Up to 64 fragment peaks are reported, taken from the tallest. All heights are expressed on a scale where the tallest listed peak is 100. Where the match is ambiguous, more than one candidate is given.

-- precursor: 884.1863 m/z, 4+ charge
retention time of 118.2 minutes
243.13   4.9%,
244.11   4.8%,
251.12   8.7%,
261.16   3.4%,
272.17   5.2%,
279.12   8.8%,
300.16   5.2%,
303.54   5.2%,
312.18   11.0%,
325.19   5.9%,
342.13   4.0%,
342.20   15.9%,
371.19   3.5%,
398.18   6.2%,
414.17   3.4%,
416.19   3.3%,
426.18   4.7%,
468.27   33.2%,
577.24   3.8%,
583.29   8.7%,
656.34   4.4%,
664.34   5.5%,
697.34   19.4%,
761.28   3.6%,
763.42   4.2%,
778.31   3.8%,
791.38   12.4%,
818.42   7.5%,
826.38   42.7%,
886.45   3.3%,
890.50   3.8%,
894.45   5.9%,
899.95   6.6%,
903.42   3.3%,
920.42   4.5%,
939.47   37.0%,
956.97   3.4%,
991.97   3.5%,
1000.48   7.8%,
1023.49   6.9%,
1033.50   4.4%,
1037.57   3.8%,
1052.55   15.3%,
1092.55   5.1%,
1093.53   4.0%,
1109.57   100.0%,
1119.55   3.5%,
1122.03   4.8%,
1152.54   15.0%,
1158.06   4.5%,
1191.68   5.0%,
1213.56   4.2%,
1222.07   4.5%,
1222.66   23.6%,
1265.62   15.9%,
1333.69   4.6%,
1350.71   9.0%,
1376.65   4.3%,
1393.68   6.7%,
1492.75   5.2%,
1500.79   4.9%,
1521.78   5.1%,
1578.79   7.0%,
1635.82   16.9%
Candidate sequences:
* LLDFGVHPPTIYFPLNVEEGMMIEPTETESK (toss-up)
Neutral mass: 3532.716 Da
Explained peaks: b3 at 342.20, y7 at 791.38, y8 at 920.42, y9 at 1033.50, y24^2+ at 1376.65, b13 at 1500.79

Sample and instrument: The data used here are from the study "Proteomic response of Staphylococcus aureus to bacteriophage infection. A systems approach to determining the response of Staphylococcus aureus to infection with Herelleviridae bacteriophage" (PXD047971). Organism(s): Staphylococcus aureus. The sample: strain: SA191REV (sequence type 239); material: cells; medium: LB. enzyme=trypsin. Data acquired on Q Exactive HF.